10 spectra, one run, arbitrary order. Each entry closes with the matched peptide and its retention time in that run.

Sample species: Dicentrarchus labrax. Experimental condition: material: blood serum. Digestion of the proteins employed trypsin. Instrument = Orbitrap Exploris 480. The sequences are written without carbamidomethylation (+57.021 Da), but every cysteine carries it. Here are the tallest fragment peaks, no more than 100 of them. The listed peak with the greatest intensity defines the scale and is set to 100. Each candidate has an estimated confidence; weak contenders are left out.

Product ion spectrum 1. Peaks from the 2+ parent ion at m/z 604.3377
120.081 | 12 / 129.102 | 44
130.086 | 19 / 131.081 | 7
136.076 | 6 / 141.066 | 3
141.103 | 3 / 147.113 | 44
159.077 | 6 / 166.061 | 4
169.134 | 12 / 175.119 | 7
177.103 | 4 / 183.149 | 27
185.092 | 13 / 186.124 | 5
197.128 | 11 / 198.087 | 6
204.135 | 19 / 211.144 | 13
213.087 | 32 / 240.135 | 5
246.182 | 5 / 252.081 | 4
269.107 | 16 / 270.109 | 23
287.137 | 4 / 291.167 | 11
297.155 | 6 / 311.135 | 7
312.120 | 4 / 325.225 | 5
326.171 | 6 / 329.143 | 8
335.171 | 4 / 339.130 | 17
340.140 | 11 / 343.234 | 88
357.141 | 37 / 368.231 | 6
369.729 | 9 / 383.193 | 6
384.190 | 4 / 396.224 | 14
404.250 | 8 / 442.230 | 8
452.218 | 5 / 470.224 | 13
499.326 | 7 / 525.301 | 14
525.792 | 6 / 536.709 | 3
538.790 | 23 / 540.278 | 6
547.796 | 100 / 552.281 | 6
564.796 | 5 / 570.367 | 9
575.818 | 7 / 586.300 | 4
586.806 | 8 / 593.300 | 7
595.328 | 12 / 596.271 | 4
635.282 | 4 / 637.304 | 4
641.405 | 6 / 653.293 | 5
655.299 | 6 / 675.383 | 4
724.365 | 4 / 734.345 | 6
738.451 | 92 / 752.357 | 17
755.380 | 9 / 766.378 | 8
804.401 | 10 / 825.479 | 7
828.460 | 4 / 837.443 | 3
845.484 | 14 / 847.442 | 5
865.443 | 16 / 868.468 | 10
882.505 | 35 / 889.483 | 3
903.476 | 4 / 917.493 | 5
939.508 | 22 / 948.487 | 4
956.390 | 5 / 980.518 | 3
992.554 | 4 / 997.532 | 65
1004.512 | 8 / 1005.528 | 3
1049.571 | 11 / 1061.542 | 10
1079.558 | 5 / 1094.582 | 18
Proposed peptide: LPDGSPAAGVPVK
ID confidence: firm
Explained peaks:
147.113  y1
246.182  y2
343.234  y3
499.326  y5
570.367  y6
738.451  y8
369.729  y8²⁺
825.479  y9
882.505  y10
997.532  y11
1094.582  y12
547.796  y12²⁺
211.144  b2
326.171  b3
383.193  b4
470.224  b5
766.378  b9
865.443  b10
129.102  y1-H2O
130.086  y1-NH3
325.225  y3-H2O
538.790  y12-H2O²⁺
452.218  b5-H2O
183.149  a2
442.230  a5
837.443  a10
595.328  prec-H2O²⁺
169.134  int. VP-CO
185.092  int. SP
197.128  int. VP
213.087  int. PD
240.135  int. PAA
270.109  int. PDG
297.155  int. PAAG
357.141  int. PDGS
396.224  int. PAAGV
Another precursor seems to contribute: GTGFGIRDLSGK (2+, m/z 604.32): b2 159.077, y2 204.135, y3 291.167, y4 404.250, y6 675.383, b8 804.401, y8 845.484, y9 992.554, b10 1004.512, y10 1049.571, b11 1061.542
tR = 38.6 min

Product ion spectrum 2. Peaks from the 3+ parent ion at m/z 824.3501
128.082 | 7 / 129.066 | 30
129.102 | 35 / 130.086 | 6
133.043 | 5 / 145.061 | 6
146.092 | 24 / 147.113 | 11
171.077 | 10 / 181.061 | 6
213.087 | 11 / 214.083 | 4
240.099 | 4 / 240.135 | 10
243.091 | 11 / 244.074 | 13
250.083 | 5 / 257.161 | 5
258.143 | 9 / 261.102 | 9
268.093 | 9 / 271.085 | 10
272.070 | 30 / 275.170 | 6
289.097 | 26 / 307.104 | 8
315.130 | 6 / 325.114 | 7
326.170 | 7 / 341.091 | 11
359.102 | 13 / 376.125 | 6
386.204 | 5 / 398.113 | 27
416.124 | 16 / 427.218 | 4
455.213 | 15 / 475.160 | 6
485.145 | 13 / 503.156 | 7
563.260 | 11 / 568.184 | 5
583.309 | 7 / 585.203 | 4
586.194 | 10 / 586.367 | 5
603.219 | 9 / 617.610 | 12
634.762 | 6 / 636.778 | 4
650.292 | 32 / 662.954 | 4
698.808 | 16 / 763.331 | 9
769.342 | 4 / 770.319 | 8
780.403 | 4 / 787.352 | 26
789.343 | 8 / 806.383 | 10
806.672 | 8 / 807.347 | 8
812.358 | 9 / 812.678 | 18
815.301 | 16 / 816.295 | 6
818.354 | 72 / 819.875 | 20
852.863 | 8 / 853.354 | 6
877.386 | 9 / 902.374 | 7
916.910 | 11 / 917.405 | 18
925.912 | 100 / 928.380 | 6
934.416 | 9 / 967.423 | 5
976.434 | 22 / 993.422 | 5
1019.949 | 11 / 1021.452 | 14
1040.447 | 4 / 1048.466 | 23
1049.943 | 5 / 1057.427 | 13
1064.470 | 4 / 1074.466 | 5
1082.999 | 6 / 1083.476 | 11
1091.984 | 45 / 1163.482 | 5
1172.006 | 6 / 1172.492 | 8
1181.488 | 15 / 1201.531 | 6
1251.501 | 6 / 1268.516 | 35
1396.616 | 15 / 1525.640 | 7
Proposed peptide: QCSGSTPDLEKSCSFHSCQQK
ID confidence: firm
Explained peaks:
147.113  y1
275.170  y2
563.260  y4
650.292  y5
787.352  y6
934.416  y7
1021.452  y8
1181.488  y9
1268.516  y10
634.762  y10²⁺
1396.616  y11
698.808  y11²⁺
1525.640  y12
763.331  y12²⁺
819.875  y13²⁺
877.386  y14²⁺
925.912  y15²⁺
976.434  y16²⁺
1019.949  y17²⁺
1048.466  y18²⁺
1091.984  y19²⁺
1172.006  y20²⁺
289.097  b2
376.125  b3
129.102  y1-H2O
130.086  y1-NH3
257.161  y2-H2O
258.143  y2-NH3
386.204  y3-NH3
769.342  y6-H2O
770.319  y6-NH3
917.405  y7-NH3
1163.482  y9-H2O
1251.501  y10-NH3
916.910  y15-H2O²⁺
967.423  y16-H2O²⁺
1083.476  y19-NH3²⁺
271.085  b2-H2O
272.070  b2-NH3
359.102  b3-NH3
416.124  b4-NH3
503.156  b5-NH3
603.219  b6-H2O
815.301  b8-H2O
928.380  b9-H2O
1057.427  b10-H2O
636.778  b12-H2O²⁺
902.374  b16-H2O²⁺
261.102  a2
818.354  prec-H2O³⁺
145.061  int. SG
213.087  int. PD
326.170  int. PDL
427.218  int. TPDL
455.213  int. PDLE
583.309  int. PDLEK
133.043  Imm-C(cam)
tR = 23.6 min

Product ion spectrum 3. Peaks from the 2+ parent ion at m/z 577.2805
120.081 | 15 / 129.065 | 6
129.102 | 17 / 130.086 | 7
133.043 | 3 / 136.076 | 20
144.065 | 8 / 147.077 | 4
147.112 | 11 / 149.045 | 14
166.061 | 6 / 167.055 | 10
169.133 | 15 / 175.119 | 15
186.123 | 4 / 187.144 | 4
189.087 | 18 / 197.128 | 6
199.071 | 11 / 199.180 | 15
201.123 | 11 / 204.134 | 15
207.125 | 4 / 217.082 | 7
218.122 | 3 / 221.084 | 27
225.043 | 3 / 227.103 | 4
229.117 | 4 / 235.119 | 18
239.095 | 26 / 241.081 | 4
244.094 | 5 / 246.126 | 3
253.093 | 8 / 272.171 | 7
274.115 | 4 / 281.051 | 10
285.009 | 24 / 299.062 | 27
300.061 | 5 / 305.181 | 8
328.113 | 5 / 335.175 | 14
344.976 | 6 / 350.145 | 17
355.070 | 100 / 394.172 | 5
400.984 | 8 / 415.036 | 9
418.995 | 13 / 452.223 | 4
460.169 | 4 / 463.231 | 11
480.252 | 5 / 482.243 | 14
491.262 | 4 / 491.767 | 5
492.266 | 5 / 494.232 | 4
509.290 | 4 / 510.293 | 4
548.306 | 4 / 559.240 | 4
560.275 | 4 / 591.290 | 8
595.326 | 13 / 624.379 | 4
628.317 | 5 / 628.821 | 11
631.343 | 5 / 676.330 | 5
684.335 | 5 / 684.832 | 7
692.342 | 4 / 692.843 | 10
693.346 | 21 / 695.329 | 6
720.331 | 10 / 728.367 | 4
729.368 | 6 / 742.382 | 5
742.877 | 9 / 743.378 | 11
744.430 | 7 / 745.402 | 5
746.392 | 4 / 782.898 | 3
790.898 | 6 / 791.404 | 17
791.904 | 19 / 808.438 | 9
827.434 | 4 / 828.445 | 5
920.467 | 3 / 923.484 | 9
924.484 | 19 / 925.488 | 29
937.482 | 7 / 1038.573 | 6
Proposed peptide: DTENVLFMGK
ID confidence: firm
Explained peaks:
147.112  y1
204.134  y2
335.175  y3
482.243  y4
595.326  y5
808.438  y7
937.482  y8
217.082  b2
460.169  b4
559.240  b5
129.102  y1-H2O
130.086  y1-NH3
186.123  y2-H2O
199.071  b2-H2O
328.113  b3-H2O
189.087  a2
120.081  Imm-F
tR = 64.6 min

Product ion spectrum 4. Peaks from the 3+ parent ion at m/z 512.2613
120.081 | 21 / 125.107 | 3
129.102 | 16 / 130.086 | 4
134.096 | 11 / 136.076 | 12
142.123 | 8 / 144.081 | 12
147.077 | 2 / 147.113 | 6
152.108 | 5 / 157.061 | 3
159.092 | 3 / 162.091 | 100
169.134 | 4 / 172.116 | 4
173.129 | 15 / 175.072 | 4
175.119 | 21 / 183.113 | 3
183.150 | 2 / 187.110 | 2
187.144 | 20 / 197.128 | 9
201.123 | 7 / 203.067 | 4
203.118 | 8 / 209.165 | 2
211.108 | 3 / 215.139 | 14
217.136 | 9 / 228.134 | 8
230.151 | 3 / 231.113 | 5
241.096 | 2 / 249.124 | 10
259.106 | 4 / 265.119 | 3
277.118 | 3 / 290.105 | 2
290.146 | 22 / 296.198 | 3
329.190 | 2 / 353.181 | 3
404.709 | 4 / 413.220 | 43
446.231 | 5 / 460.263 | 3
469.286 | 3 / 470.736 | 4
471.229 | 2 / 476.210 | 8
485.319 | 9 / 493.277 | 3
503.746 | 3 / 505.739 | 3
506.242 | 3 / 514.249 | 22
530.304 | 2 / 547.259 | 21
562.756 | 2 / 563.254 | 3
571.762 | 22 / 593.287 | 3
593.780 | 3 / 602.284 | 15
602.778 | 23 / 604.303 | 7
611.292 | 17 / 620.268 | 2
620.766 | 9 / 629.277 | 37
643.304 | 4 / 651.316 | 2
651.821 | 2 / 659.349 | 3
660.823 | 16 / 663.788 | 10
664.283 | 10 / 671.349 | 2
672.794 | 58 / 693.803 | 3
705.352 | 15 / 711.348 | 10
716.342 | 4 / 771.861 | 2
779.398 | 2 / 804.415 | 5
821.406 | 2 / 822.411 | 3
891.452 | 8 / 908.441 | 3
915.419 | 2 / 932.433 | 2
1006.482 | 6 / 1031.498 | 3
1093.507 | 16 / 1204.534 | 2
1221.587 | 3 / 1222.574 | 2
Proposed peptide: LTVQSDSVTKADDR
ID confidence: firm
Explained peaks:
175.119  y1
290.146  y2
476.210  y4
604.303  y5
705.352  y6
353.181  y6²⁺
804.415  y7
891.452  y8
446.231  y8²⁺
1006.482  y9
503.746  y9²⁺
1093.507  y10
547.259  y10²⁺
611.292  y11²⁺
660.823  y12²⁺
711.348  y13²⁺
215.139  b2
1204.534  y11-NH3
602.284  y11-H2O²⁺
602.778  y11-NH3²⁺
651.821  y12-H2O²⁺
197.128  b2-H2O
296.198  b3-H2O
187.144  a2
tR = 23.8 min

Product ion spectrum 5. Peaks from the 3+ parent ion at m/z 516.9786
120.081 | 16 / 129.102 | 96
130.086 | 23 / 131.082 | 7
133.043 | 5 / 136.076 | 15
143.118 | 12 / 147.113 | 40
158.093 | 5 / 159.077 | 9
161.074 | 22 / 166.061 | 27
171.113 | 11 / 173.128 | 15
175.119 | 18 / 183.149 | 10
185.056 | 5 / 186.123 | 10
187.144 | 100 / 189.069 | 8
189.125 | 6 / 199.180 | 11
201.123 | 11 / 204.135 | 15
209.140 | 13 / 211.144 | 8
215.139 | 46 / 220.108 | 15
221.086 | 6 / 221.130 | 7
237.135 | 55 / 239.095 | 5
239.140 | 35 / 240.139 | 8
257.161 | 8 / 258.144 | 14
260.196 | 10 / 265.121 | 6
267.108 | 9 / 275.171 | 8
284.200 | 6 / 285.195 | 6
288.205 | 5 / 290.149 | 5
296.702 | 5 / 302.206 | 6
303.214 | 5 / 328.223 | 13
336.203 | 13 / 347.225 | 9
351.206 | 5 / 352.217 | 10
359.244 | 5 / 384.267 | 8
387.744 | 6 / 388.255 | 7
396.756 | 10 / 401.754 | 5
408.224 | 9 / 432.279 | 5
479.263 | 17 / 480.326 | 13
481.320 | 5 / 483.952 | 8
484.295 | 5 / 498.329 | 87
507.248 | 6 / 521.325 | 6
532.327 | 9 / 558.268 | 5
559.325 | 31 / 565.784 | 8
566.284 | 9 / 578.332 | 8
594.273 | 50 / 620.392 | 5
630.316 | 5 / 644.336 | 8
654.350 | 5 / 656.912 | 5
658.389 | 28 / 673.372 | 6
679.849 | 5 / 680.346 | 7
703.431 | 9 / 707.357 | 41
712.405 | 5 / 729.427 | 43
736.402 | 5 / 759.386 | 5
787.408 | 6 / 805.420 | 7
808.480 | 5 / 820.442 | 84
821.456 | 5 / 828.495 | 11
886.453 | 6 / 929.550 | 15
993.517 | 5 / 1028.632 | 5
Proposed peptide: VHVGKVTVAVGNIQK
ID confidence: firm
Explained peaks:
147.113  y1
275.171  y2
388.255  y3
559.325  y5
658.389  y6
729.427  y7
828.495  y8
929.550  y9
656.912  y13²⁺
237.135  b2
336.203  b3
521.325  b5
620.392  b6
129.102  y1-H2O
130.086  y1-NH3
257.161  y2-H2O
258.144  y2-NH3
712.405  y7-NH3
703.431  b7-H2O
352.217  b7-H2O²⁺
401.754  b8-H2O²⁺
209.140  a2
285.195  int. VGK
Another precursor seems to contribute: GMVEHEQGTVAGFGK (3+, m/z 516.25): b2 189.069, y2 204.135, y3 351.206, y4 408.224, y5 479.263, y6 578.332, y8 736.402
tR = 31.4 min

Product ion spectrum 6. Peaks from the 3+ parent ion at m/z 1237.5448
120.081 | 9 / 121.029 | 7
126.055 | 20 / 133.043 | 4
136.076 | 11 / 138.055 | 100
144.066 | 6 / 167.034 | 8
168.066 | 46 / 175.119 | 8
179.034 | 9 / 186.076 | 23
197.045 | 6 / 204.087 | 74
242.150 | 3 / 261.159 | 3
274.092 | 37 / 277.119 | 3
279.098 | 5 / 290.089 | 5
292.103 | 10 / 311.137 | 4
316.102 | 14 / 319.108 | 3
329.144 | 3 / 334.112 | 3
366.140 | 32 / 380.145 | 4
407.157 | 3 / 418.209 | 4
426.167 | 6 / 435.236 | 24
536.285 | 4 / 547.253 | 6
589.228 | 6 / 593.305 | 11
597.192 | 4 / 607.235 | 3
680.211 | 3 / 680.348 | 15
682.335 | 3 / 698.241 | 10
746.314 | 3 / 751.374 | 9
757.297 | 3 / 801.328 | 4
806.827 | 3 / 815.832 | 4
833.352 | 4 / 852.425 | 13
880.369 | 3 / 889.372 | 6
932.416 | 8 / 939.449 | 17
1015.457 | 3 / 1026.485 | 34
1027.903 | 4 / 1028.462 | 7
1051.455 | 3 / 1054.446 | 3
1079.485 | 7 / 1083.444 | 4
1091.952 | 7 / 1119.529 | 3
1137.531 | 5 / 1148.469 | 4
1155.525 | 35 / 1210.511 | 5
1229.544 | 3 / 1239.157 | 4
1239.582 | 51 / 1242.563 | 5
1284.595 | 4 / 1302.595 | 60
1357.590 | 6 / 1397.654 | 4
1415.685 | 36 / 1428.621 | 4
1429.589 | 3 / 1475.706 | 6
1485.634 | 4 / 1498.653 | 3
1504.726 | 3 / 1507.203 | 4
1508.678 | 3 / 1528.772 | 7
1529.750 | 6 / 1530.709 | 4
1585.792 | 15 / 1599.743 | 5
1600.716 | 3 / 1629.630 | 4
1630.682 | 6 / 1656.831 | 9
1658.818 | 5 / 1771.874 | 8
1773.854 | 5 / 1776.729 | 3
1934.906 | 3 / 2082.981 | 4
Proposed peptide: YDTGCTPGGGKDSM(ox)SVFYDAGLLFESSTASGTPYR
ID confidence: firm
Explained peaks:
175.119  y1
435.236  y3
536.285  y4
593.305  y5
680.348  y6
751.374  y7
852.425  y8
939.449  y9
1026.485  y10
1155.525  y11
1302.595  y12
1415.685  y13
1528.772  y14
1585.792  y15
1656.831  y16
1771.874  y17
1934.906  y18
1507.203  y29²⁺
279.098  b2
380.145  b3
597.192  b5
698.241  b6
1629.630  b16
1776.729  b17
1027.903  b19²⁺
1091.952  b21²⁺
1148.469  b22²⁺
418.209  y3-NH3
1137.531  y11-H2O
1284.595  y12-H2O
1397.654  y13-H2O
1242.563  y23-H2O²⁺
757.297  b15-NH3²⁺
806.827  b16-NH3²⁺
1083.444  b21-NH3²⁺
242.150  int. AGL
319.108  int. TGC
407.157  int. YDAG
426.167  int. FYD
120.081  Imm-F
133.043  Imm-C(cam)
136.076  Imm-Y
tR = 91.6 min

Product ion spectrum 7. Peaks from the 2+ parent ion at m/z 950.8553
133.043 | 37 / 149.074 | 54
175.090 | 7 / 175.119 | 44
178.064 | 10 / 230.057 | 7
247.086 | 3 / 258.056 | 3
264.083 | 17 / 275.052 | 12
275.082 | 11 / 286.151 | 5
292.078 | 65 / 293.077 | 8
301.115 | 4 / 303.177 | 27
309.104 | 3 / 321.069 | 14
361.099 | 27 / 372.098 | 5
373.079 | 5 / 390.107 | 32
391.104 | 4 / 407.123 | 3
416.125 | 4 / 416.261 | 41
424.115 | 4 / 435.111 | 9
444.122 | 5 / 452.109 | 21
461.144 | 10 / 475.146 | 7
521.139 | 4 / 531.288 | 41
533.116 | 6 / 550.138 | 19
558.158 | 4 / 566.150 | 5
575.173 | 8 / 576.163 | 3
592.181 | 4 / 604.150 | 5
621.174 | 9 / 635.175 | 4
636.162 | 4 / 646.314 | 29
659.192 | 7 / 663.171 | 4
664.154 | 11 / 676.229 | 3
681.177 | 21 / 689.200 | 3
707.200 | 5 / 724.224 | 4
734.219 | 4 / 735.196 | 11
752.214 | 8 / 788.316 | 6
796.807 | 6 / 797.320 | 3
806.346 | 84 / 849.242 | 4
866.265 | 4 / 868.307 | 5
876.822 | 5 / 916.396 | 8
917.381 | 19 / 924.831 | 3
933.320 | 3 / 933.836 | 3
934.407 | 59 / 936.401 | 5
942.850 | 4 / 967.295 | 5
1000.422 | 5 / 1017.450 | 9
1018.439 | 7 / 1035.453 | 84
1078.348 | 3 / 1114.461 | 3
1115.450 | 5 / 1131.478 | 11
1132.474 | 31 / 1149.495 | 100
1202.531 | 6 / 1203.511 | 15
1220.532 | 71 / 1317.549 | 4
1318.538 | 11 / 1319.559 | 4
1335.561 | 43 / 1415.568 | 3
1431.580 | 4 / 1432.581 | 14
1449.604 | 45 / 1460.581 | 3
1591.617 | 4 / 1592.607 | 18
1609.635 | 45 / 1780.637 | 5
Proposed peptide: MCCNDANTQCDDLQR
ID confidence: firm
Explained peaks:
175.119  y1
303.177  y2
416.261  y3
531.288  y4
646.314  y5
806.346  y6
934.407  y7
1035.453  y8
1149.495  y9
1220.532  y10
1335.561  y11
1449.604  y12
1609.635  y13
292.078  b2
452.109  b3
566.150  b4
681.177  b5
752.214  b6
866.265  b7
286.151  y2-NH3
916.396  y7-H2O
917.381  y7-NH3
1017.450  y8-H2O
1131.478  y9-H2O
1132.474  y9-NH3
1202.531  y10-H2O
1203.511  y10-NH3
1317.549  y11-H2O
1318.538  y11-NH3
1431.580  y12-H2O
1432.581  y12-NH3
1591.617  y13-H2O
1592.607  y13-NH3
796.807  y13-NH3²⁺
876.822  y14-NH3²⁺
663.171  b5-H2O
664.154  b5-NH3
735.196  b6-NH3
1078.348  b9-NH3
264.083  a2
424.115  a3
724.224  a6
247.086  int. CN-CO
275.082  int. CN
301.115  int. NDA
321.069  int. CC
390.107  int. CND
435.111  int. CCN
461.144  int. CNDA
550.138  int. CCND
133.043  Imm-C(cam)
tR = 25.6 min

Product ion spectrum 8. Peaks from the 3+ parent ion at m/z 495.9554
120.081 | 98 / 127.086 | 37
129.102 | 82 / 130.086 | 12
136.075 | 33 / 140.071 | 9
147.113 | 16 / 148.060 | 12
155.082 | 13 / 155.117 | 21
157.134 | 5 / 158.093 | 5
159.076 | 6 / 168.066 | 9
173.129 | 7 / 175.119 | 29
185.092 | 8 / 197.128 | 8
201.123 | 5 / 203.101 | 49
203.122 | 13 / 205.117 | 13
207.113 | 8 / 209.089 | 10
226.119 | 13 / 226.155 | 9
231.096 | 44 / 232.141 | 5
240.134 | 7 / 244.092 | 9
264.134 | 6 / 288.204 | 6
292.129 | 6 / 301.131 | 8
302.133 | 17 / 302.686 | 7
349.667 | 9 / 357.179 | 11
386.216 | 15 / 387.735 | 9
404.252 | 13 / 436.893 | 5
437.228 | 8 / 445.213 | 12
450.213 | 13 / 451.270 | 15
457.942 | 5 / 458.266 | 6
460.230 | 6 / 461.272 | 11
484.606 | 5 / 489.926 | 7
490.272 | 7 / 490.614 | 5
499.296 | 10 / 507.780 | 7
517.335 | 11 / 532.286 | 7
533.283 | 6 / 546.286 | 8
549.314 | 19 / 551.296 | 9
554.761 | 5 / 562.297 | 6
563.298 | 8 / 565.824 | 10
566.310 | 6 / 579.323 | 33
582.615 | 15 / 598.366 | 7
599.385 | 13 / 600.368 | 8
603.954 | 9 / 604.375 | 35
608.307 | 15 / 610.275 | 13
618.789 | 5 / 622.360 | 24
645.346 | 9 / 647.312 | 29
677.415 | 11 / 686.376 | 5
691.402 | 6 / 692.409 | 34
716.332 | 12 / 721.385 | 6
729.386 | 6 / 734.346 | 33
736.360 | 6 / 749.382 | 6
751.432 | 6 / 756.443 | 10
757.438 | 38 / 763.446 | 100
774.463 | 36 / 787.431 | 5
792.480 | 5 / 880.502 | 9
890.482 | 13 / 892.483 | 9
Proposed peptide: NKINELPKNLFR
ID confidence: firm
Explained peaks:
175.119  y1
549.314  y4
677.415  y5
774.463  y6
387.735  y6²⁺
565.824  y9²⁺
622.360  y10²⁺
457.942  y11³⁺
158.093  y1-NH3
532.286  y4-NH3
757.438  y6-NH3
226.119  b2-NH3
490.272  prec-NH3³⁺
357.179  int. INE
120.081  Imm-F
Another precursor seems to contribute: FRVEDSFSLKEK (3+, m/z 495.60): y1 147.113, y3 404.252, y4 517.335, b5 647.312, b6 734.346, y6 751.432
tR = 40.2 min

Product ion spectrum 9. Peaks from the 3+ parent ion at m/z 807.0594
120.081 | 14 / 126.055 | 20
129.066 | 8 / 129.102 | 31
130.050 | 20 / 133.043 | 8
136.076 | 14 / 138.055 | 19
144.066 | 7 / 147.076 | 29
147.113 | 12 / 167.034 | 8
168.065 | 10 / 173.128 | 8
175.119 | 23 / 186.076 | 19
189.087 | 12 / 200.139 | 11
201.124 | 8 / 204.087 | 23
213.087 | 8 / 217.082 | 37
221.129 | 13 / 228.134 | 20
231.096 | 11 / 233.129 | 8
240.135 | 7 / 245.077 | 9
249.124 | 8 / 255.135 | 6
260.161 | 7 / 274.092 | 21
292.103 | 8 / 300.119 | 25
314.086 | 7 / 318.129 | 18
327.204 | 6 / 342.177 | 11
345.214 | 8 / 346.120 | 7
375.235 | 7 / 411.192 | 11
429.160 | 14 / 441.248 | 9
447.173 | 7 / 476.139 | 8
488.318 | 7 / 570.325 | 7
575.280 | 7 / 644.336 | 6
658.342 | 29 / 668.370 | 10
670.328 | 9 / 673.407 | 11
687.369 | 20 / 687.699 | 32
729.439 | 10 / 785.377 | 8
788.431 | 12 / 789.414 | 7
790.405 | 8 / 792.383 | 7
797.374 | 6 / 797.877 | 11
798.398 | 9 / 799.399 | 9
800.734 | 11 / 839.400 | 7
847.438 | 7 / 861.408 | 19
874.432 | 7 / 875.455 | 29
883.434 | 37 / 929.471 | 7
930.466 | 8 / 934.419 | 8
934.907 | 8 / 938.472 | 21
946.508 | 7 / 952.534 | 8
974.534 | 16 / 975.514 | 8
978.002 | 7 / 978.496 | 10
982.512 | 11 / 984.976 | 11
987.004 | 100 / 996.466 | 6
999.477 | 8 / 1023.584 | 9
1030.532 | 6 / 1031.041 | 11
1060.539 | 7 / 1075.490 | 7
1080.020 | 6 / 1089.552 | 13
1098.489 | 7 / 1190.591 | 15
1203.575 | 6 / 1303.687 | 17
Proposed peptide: TDTEPPTDMKLTDVSDNAITVR
ID confidence: firm
Explained peaks:
175.119  y1
375.235  y3
488.318  y4
673.407  y6
788.431  y7
875.455  y8
974.534  y9
1089.552  y10
1190.591  y11
1303.687  y12
938.472  y17²⁺
987.004  y18²⁺
217.082  b2
318.129  b3
447.173  b4
929.471  y17-H2O²⁺
978.002  y18-H2O²⁺
978.496  y18-NH3²⁺
300.119  b3-H2O
429.160  b4-H2O
1098.489  b10-H2O
189.087  a2
670.328  int. PPTDMK
tR = 62.7 min

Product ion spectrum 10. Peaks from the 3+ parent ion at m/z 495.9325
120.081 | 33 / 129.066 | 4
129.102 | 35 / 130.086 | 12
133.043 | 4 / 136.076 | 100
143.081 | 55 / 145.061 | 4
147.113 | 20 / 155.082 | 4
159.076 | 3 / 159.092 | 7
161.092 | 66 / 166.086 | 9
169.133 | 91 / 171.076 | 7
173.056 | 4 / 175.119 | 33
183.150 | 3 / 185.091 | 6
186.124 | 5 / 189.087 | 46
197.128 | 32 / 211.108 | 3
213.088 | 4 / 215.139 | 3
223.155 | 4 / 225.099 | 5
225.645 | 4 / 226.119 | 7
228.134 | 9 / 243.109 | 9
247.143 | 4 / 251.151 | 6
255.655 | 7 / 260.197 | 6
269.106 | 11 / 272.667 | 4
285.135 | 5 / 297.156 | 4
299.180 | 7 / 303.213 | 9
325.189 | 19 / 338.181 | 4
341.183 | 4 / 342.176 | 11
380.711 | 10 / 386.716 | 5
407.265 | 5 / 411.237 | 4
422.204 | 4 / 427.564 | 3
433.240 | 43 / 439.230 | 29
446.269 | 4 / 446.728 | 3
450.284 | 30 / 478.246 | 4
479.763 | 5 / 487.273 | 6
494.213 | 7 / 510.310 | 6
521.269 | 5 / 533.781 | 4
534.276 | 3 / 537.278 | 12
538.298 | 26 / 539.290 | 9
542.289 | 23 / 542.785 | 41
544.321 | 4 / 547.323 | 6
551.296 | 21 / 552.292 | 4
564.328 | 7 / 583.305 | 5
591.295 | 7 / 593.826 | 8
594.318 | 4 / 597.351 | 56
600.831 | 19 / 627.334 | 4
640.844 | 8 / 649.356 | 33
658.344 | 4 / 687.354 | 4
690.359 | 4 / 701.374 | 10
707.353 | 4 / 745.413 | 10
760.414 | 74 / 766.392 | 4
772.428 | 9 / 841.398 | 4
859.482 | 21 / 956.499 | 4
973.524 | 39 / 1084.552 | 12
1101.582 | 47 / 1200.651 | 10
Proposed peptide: STPVQNVYFFKR
ID confidence: firm
Explained peaks:
175.119  y1
303.213  y2
450.284  y3
225.645  y3²⁺
597.351  y4
299.180  y4²⁺
760.414  y5
380.711  y5²⁺
859.482  y6
973.524  y7
1101.582  y8
551.296  y8²⁺
1200.651  y9
600.831  y9²⁺
649.356  y10²⁺
433.240  y10³⁺
189.087  b2
956.499  y7-NH3
1084.552  y8-NH3
542.785  y8-NH3²⁺
640.844  y10-NH3²⁺
171.076  b2-H2O
161.092  a2
169.133  int. PV-CO
197.128  int. PV
228.134  int. VQ
243.109  int. QN
325.189  int. PVQ
342.176  int. VQN
439.230  int. PVQN
538.298  int. PVQNV
120.081  Imm-F
136.076  Imm-Y
tR = 49.3 min